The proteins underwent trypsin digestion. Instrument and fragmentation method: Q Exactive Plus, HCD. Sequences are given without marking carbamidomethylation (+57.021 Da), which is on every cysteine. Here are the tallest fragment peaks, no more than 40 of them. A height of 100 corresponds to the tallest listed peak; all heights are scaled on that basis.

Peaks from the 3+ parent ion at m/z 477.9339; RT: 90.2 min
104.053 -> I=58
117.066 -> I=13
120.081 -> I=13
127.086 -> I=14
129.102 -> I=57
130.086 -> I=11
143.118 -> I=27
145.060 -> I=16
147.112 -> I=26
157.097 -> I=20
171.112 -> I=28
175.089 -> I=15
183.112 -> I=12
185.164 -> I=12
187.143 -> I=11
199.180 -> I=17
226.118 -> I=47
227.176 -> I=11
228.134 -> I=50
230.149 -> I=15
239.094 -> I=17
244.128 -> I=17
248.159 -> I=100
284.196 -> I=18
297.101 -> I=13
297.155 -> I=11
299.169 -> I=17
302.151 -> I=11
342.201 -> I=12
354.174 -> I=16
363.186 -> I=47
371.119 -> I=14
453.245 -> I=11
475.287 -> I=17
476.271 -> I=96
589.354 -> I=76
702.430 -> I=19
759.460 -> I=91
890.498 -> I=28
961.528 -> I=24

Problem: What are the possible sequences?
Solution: GSVAGVAMGLILDTK
ID confidence: 0.99

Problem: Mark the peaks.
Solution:
104.053 → Imm-M
117.066 → a2
129.102 → y1-H2O
130.086 → y1-NH3
143.118 → internal VA-CO
145.060 → b2
147.112 → y1
157.097 → internal GV
171.112 → internal VA
199.180 → internal LI-CO
226.118 → b3-H2O
227.176 → internal LI
228.134 → internal VAG
230.149 → y2-H2O
244.128 → b3
248.159 → y2
284.196 → internal GLI
297.155 → b4-H2O
299.169 → internal AGVA
302.151 → internal VAM
342.201 → internal ILD
354.174 → b5-H2O
363.186 → y3
453.245 → b6-H2O
476.271 → y4
589.354 → y5
702.430 → y6
759.460 → y7
890.498 → y8
961.528 → y9

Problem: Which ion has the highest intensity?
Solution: What appears at m/z 248.159 is y2, namely the last 2 residues (TK), charge 1+.